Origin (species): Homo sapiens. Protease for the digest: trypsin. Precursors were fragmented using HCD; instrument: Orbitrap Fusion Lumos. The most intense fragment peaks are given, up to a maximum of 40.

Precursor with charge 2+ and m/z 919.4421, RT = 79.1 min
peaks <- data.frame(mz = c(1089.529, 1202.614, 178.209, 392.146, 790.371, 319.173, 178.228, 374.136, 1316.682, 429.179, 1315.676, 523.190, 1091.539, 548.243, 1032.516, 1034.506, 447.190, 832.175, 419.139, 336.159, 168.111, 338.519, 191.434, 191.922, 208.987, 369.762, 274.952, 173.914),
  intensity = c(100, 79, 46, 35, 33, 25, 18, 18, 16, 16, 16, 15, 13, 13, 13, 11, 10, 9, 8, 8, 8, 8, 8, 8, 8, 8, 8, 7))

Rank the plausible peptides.
EFDMILGK(+114.04)LENDGSR 99%

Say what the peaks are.
y9 1089.529, y10 1202.614, b3 392.146, y7 790.371, y3 319.173, b3-18 374.136, b4 523.190, y5 548.243, y8 1032.516

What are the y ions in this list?
y3, y5, y7, y8, y9 and y10.